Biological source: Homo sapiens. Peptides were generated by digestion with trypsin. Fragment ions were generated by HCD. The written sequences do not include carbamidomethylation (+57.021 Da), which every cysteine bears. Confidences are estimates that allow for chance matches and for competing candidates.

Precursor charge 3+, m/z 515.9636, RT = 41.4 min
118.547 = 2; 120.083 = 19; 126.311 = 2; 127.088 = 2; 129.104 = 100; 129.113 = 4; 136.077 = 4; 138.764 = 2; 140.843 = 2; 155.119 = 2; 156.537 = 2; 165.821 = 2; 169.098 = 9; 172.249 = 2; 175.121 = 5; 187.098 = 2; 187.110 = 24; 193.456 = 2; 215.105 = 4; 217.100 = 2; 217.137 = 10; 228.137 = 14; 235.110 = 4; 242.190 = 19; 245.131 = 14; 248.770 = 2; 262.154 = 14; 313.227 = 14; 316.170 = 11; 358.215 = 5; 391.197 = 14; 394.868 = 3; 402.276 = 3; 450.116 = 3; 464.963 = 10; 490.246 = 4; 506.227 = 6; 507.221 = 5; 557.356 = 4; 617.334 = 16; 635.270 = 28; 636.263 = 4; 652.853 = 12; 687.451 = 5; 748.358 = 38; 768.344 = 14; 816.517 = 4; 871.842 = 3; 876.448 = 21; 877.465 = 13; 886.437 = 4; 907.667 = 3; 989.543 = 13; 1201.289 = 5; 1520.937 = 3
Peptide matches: {"LKAPFLKIEDESR": "99%"}
Mods: none | Formula: C70H116N18O21 | Theoretical neutral mass: 1544.8562 Da | Explained intensity: 50% | Bonds covered: 10 of 12 | Taxon: Homo sapiens | Observed mass: 1544.869 Da | Stretches of unproven order: L1-K2, P4-F5
Ions assigned: 175.121 is y1; 262.154 is y2; 391.197 is y3; 506.227 is y4; 635.270 is y5; 748.358 is y6; 876.448 is y7; 989.543 is y8; 617.334 is y10²⁺; 652.853 is y11²⁺; 242.190 is b2; 313.227 is b3; 557.356 is b5; 245.131 is y2-NH3; 187.098 is y3-H2O²⁺; 169.098 is internal-AP; 316.170 is internal-APF; 358.215 is internal-PFL; 120.083 is imm F; 129.113 is imm R